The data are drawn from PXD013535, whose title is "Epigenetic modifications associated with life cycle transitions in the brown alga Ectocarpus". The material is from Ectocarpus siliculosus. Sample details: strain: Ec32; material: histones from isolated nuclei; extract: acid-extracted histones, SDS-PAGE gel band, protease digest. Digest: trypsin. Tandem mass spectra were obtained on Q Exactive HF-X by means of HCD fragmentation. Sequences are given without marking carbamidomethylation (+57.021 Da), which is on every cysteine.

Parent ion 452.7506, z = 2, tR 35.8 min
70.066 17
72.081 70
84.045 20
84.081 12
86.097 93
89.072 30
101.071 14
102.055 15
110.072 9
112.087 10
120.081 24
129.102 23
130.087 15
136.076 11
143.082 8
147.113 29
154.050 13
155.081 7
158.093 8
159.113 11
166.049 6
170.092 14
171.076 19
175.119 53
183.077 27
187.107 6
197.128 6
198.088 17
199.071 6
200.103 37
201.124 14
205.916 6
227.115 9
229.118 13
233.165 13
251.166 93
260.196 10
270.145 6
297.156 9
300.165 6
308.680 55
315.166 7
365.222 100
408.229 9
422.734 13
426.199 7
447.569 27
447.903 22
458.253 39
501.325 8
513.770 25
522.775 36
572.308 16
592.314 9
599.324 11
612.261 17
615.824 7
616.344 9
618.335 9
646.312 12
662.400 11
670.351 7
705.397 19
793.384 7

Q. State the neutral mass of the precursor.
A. M = (m/z − 1.00728) × 2 = 903.487 Da.

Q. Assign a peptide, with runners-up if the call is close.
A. AQLNSMIK (95%)

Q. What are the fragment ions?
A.
86.097 → imm(L/I)
200.103 → b2
147.113 → y1
183.077 → b2-NH3
129.102 → y1-H2O
84.045 → imm(Q-NH3)
705.397 → y6
130.087 → y1-NH3
101.071 → imm(Q)
84.081 → imm(K-NH3)
260.196 → y2
408.229 → y7-H2O++
592.314 → y5

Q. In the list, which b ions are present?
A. b2.